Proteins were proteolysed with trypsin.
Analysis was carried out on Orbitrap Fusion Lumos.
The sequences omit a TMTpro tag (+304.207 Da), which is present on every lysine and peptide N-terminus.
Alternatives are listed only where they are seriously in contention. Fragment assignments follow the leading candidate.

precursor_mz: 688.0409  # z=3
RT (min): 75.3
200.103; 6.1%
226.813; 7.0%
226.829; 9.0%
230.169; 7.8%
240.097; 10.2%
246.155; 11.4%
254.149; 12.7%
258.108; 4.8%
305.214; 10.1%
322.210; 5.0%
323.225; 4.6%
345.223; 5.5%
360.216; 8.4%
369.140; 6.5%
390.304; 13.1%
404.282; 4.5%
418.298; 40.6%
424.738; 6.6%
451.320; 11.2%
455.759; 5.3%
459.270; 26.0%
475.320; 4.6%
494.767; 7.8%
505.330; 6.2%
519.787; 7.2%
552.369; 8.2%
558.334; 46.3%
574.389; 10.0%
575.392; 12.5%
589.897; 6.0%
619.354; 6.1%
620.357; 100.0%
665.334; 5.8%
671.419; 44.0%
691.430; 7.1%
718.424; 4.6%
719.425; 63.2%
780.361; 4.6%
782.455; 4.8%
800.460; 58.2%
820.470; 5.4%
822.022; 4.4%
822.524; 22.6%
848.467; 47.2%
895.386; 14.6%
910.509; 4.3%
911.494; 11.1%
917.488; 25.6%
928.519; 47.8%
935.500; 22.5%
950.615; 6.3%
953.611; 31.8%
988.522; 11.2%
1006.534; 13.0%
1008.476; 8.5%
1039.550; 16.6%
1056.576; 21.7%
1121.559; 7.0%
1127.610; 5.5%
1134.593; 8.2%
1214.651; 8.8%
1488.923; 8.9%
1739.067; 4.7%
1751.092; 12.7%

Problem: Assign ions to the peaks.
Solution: b3 at 620.357 | b4 at 719.425 | y7 at 800.460 | y8 at 928.519 | b5 at 848.467 | y5 at 558.334 | y6 at 671.419 | b1 at 418.298 | y4 at 459.270 | b6-H2O at 917.488 | b6 at 935.500 | y9 at 1056.576 | y9-NH3 at 1039.550 | a1 at 390.304 | b7 at 1006.534 | y2 at 246.155 | b7-H2O at 988.522 | y8-NH3 at 911.494 | internal QE-H2O at 240.097 | whole tag at 305.214 | y11 at 1214.651 | b8 at 1134.593 | y9-H2O++ at 519.787 | a4 at 691.430 | b2 at 505.330 | internal AQ at 200.103 | y3 at 345.223 | y10 at 1127.610 | a5 at 820.470 | y8-H2O++ at 455.759 | internal QE at 258.108 | y7-H2O at 782.455 | y8-H2O at 910.509

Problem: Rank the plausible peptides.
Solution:
* LSDVESAQQEIVNVAR, almost certain